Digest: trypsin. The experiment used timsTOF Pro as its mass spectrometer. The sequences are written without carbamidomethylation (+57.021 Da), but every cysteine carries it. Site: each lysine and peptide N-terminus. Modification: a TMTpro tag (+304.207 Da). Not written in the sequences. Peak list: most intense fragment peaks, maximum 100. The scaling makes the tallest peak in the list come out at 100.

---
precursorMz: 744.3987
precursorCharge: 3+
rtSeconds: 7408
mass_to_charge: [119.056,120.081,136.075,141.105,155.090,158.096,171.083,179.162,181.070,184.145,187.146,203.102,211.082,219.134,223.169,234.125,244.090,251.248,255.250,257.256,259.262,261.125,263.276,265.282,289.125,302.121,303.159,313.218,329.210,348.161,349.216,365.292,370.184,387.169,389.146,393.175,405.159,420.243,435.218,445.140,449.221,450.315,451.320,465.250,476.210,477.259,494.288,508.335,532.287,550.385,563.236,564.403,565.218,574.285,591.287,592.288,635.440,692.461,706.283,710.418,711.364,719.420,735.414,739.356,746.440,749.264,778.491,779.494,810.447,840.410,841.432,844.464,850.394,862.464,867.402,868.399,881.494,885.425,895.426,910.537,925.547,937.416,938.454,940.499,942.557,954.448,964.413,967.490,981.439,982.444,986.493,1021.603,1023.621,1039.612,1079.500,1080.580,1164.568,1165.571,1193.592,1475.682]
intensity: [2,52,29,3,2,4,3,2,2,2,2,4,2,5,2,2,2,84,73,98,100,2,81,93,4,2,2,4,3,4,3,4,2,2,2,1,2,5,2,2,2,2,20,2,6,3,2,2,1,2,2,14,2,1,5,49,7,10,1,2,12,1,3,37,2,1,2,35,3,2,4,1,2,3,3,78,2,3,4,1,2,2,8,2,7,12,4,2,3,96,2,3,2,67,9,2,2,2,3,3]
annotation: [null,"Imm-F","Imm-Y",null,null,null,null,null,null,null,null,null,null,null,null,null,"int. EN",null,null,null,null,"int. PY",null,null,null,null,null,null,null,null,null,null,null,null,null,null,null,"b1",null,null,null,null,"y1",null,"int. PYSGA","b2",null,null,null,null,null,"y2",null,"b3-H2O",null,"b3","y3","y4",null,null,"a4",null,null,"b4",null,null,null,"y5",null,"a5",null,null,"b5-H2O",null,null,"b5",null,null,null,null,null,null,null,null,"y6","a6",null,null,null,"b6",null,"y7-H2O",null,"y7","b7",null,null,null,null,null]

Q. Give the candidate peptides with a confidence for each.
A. DGDFENPIPYSGAIK
How sure: 0.99

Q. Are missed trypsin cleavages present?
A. The peptide contains none.

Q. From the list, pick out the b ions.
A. b1, b2, b3, b4, b5, b6 and b7.

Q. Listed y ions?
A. y1, y2, y3, y4, y5, y6 and y7.